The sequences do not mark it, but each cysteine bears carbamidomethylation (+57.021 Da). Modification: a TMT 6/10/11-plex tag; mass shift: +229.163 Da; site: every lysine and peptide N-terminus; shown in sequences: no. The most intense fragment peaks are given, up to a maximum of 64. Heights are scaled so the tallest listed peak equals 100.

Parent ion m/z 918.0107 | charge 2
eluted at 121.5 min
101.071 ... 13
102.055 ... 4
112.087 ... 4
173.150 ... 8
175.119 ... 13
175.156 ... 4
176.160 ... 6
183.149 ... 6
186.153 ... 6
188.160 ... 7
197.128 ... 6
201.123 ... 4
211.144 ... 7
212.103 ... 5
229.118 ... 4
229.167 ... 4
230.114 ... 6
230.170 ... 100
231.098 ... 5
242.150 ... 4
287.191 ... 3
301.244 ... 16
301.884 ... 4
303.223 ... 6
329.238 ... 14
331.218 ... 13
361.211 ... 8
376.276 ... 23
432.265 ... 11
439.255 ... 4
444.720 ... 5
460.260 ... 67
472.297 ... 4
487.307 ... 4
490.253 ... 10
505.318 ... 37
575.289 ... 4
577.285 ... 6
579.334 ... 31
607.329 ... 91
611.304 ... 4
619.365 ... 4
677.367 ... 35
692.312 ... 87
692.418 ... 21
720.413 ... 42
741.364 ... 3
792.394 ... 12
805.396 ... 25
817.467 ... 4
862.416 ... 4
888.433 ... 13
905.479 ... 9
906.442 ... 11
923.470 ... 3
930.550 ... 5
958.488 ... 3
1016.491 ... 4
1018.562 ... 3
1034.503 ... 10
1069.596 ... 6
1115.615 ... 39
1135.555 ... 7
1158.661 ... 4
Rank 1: TEFIPLLDGDEK
Est. probability: 0.90
Mods: only the fixed ones; Theoretical neutral mass: 1834.0130 Da; Bond coverage: 10 of 11; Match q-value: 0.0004; From protein: Microtubule-associated protein 4 (Map4, P27546); Organism: Mus musculus; Neutral mass: 1834.007 Da; Order taken from the database: G9-D10
Fragment assignments:
y1: 376.28
y2: 505.32
y4: 677.37
y5: 792.39
y6: 905.48
y7: 1018.56
y8: 1115.62
b1: 331.22
b2: 460.26
b3: 607.33
b4: 720.41
b5: 817.47
b6: 930.55
b8: 1158.66
y2-H2O: 487.31
a1: 303.22
a2: 432.27
a3: 579.33
a4: 692.42
internal IP-CO: 183.15
internal LD-CO: 201.12
internal IP: 211.14
internal LD: 229.12
internal PLLD: 439.26
internal PLLDGD: 611.30
Imm-E: 102.06
cleaved tag: 230.17

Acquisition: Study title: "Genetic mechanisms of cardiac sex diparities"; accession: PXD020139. The specimen is from Mus musculus. Conditions of this sample: material: heart; mixed conditions: sexes and strains or genotypes in one TMT set; fraction: 3. Protease used: trypsin. Acquisition: HCD on Q Exactive HF.